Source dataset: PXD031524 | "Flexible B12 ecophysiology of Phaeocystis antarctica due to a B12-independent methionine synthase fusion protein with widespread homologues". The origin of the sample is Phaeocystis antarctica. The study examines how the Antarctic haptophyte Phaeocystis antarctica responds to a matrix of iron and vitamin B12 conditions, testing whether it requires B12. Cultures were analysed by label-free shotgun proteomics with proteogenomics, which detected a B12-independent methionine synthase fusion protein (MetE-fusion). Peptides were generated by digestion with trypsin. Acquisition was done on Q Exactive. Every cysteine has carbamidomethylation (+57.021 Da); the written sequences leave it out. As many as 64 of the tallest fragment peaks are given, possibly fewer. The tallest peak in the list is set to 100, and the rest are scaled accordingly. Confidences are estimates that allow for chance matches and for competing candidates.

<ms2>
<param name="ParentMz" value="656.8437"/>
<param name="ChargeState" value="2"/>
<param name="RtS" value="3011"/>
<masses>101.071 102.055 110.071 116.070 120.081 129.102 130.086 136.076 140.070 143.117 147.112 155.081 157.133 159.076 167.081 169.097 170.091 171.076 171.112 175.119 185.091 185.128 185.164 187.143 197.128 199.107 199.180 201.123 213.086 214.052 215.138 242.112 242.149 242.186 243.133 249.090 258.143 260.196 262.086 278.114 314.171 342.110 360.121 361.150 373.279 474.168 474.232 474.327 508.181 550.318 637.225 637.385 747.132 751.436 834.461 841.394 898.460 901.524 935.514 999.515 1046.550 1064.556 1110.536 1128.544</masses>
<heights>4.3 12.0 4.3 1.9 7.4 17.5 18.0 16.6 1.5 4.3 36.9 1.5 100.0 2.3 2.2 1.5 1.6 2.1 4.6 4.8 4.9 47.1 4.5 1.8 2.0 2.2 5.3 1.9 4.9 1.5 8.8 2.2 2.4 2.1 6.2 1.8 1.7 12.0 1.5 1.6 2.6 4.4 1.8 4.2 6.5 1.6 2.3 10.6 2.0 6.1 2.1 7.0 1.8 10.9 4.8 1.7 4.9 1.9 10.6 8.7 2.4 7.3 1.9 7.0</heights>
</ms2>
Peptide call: ALETM[+15.9949]NYTLIK
Certainty: firm
Also possible: none
Modifications: oxidation on M5
Theoretical neutral mass: 1311.6744 Da
Mass error: -1.2 ppm
Matched intensity: 75%
Bonds covered: 9 of 10
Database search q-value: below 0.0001
Source protein: Polyadenylate-binding protein (PANT1444_LOCUS11531, A0A7S0ETD6)
Location: 12-22
Observed mass: 1311.673 Da
Order taken from the database: A1-L2
Annotation: 147.11 [y1], 260.20 [y2], 373.28 [y3], 474.33 [y4], 637.39 [y5], 751.44 [y6], 898.46 [y7], 999.52 [y8], 185.13 [b2], 314.17 [b3], 129.10 [y1-H2O], 130.09 [y1-NH3], 242.19 [y2-H2O], 935.51 [y8-CH4SO], 1064.56 [y9-CH4SO], 1110.54 [y9-H2O], 157.13 [a2], 187.14 [int. TL-CO], 197.13 [int. TL-H2O], 215.14 [int. TL], 243.13 [int. LE], 249.09 [int. TM[+15.9949]], 262.09 [int. M[+15.9949]N], 278.11 [int. NY], 102.06 [immonium E], 136.08 [immonium Y]